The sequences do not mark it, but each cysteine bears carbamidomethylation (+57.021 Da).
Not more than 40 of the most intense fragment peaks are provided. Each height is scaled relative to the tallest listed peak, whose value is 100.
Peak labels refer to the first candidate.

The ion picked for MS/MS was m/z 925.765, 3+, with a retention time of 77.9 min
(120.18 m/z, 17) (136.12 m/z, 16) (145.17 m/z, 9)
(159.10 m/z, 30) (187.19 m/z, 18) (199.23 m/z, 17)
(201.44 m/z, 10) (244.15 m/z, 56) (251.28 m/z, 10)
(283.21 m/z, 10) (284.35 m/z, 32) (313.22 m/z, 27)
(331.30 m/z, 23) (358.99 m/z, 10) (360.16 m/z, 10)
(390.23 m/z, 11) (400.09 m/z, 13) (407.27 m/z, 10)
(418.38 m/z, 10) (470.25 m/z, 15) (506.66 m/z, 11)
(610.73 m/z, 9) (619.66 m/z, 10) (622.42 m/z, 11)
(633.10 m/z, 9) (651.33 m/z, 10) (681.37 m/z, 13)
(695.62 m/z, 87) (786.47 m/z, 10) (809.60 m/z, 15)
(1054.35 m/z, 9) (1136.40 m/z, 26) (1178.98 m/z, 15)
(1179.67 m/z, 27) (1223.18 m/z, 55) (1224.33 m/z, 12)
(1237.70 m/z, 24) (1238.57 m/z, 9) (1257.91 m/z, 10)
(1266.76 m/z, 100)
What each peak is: 284.35 is y2 +HK | 470.25 is y4 +SV | 695.62 is y6 +PQ | 809.60 is y7 +N | 1237.70 is y10 +WLE | 619.66 is y10++ | 1054.35 is y17++ | 1178.98 is y19++ +SY | 145.17 is b2 +SG | 244.15 is b3 +V | 331.30 is b4 +S | 418.38 is b5 +S | 313.22 is b4-H2O | 390.23 is a5 | 651.33 is b12-H2O++ or b7-NH3 | 120.18 is imm. F | 136.12 is imm. Y | 159.10 is imm. W | 1238.57 is y10 M+1
Proposed sequence: SGVSSSYVEEMYFAWLENPQSVHK as its M+1 isotope (confidence 0.65) or SGVSSSYVEEMYFAWLEN(+0.98)PQSVHK (confidence 0.05) or none of these (confidence 0.30)
Measured neutral mass: 2774.273 Da (M+1 peak)

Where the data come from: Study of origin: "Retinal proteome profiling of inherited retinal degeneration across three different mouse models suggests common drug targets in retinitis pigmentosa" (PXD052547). The biological material was derived from Mus musculus. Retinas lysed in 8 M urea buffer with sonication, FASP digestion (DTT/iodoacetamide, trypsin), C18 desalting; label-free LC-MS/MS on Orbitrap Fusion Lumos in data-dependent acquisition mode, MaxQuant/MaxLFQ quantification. Sample details: material: retina; genotype: RhoP23H/WT heterozygous; health: retinitis pigmentosa model (autosomal dominant). Enzymatic digestion was performed using trypsin. Spectra were recorded on Orbitrap Fusion Lumos using HCD fragmentation. The fragment scans are low resolution (about ±0.5 m/z).